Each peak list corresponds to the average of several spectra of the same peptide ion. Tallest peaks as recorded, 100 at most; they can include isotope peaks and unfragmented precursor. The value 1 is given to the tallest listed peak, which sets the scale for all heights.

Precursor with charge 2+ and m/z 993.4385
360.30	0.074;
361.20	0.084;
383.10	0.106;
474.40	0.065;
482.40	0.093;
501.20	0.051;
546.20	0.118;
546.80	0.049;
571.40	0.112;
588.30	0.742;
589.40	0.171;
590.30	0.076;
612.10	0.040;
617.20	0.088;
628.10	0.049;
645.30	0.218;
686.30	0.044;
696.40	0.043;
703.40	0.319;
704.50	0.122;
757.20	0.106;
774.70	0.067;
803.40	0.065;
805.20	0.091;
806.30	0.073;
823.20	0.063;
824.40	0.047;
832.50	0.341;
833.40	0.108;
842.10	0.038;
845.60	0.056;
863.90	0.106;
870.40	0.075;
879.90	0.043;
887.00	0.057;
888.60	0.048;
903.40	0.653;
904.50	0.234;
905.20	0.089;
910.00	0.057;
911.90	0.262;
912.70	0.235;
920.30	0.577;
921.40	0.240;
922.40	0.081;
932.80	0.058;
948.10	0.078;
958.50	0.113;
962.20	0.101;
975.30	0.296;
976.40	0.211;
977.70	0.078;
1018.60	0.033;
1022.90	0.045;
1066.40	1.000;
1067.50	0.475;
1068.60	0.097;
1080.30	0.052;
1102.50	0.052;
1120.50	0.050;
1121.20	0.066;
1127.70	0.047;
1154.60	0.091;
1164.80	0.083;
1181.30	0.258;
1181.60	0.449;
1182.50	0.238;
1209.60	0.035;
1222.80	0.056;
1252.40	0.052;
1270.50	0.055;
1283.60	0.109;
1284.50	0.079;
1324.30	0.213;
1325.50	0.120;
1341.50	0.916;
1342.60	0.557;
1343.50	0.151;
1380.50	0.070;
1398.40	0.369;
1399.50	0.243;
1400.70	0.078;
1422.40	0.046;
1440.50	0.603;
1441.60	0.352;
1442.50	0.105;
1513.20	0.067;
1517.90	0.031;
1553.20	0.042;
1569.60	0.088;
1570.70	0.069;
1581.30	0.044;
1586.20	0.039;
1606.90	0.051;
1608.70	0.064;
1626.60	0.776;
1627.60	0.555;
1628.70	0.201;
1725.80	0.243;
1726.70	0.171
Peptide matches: {"YPVGEVC(cam)DYAEDNLWR": "99%"}
Modifications: carbamidomethylation on C7; Calculated mass: 1984.8625 Da; Explained intensity: 71%; Protein: Methionine aminopeptidase 2 (fma2, O60085); Taxon: Schizosaccharomyces pombe; Residues whose order the peaks leave open: W15-R16
Assignments: {"360.30": "b3", "361.20": "y2", "474.40": "y3", "546.20": "b5", "571.40": "y4-NH3", "588.30": "y4", "589.40": "y4 M+1", "617.20": "a6", "645.30": "b6", "686.30": "y5-NH3", "703.40": "y5", "704.50": "y5 M+1", "805.20": "b7", "832.50": "y6", "833.40": "y6 M+1", "903.40": "y7", "904.50": "y7 M+1", "911.90": "y15^2", "920.30": "b8", "921.40": "b8 M+1", "1066.40": "y8", "1067.50": "y8 M+1", "1154.60": "b10", "1181.60": "y9", "1182.50": "y9 M+1", "1283.60": "b11", "1284.50": "b11 M+1", "1341.50": "y10", "1342.60": "y10 M+1", "1380.50": "b12-H2O", "1398.40": "b12", "1399.50": "b12 M+1", "1440.50": "y11", "1441.60": "y11 M+1", "1569.60": "y12", "1570.70": "y12 M+1", "1626.60": "y13", "1627.60": "y13 M+1", "1725.80": "y14", "1726.70": "y14 M+1"}

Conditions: Species: Schizosaccharomyces pombe. Fragmentation by CID. Low-resolution MS/MS; allow 0.5 m/z on fragment masses.